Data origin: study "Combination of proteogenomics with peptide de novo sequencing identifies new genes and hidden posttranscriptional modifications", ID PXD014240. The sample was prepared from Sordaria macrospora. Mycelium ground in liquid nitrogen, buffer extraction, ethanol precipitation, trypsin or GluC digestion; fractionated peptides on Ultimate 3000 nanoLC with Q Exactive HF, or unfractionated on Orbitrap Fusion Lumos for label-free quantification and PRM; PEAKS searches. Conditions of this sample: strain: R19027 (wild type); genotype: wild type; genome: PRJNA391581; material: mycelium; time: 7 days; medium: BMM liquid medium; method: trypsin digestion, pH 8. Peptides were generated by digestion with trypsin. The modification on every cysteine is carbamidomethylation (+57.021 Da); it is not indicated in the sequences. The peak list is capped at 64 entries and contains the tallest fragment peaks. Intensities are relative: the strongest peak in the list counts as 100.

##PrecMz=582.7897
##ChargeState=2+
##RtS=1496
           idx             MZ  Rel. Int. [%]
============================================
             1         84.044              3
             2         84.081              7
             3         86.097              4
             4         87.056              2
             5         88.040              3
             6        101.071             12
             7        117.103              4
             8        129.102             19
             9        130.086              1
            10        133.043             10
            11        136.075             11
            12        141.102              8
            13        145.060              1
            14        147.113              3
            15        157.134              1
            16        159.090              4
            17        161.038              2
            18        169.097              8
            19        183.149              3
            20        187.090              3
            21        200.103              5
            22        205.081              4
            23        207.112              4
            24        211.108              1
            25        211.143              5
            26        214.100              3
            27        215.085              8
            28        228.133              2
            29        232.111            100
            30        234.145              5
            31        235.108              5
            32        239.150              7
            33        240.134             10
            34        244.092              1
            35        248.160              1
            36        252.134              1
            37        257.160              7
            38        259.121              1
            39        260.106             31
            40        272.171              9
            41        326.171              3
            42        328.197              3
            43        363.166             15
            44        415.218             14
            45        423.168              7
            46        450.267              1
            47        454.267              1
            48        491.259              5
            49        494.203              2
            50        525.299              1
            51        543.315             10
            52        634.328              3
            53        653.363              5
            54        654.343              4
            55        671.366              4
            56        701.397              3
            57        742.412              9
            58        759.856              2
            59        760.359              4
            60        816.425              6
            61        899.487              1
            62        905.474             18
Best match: CVYAQKPLDA (prob. 0.99)
Modifications: only the fixed ones | Error: +0.3 ppm | Explained intensity: 72% | Neutral mass: 1163.565 Da | Residues the ladder does not order: C1-V2, P7-L8, D9-A10
Fragment matches: y2 205.081, y4 415.218, y5 543.315, y6 671.366, y7 742.412, y8 905.474, b2 260.106, b3 423.168, b4 494.203, y5-18 525.299, y6-18 653.363, y6-17 654.343, a1 133.043, a2 232.111, internal-PL-28 183.149, internal-AQ 200.103, internal-YA-28 207.112, internal-PL 211.143, internal-YA 235.108, internal-QK 257.160, internal-PLD 326.171, internal-AQK 328.197, internal-YAQ 363.166, internal-KPLD 454.267, internal-YAQK 491.259, immonium Q-17 84.044, immonium K-17 84.081, immonium L/I 86.097, immonium D 88.040, immonium Q 101.071, immonium Y 136.075